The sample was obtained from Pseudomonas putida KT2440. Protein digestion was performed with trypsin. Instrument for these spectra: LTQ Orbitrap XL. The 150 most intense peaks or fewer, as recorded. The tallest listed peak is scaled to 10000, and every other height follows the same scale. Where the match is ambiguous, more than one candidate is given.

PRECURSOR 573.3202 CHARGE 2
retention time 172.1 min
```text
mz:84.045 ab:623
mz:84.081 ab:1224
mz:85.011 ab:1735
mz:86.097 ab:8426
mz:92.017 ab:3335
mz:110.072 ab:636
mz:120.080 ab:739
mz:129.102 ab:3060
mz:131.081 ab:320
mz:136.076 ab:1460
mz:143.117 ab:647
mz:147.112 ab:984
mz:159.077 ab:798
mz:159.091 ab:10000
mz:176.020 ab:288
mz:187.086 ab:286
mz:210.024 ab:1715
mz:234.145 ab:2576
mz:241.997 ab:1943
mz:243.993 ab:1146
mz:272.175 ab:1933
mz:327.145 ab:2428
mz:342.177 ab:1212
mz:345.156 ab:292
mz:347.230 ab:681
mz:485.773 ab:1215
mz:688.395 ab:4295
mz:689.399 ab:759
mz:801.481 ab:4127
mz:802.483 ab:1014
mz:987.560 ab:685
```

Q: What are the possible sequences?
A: GTWLNNIISK
Est. probability: 0.99
Not ruled out: none in contention

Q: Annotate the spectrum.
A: imm(K-NH3) 84.081 | imm(L/I) 86.097 | y(1)-H2O 129.102 | a(2) 131.081 | y(1) 147.112 | b(2) 159.077 | imm(W) 159.091 | y(2) 234.145 | b(3)-H2O 327.145 | int. LNN 342.177 | b(3) 345.156 | y(3) 347.230 | y(8)-NH3²⁺ 485.773 | y(6) 688.395 | y(6) isotope 689.399 | y(7) 801.481 | y(7) isotope 802.483 | y(8) 987.560

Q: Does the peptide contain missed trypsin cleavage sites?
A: Zero missed sites.

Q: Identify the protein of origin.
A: ATP-grasp domain-containing protein (PP_2330, Q88KG0), residues 209 to 218.

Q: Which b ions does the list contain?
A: b2 and b3.

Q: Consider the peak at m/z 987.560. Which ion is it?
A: The ion y(8) accounts for m/z 987.560: the last 8 residues (WLNNIISK), charge 1+.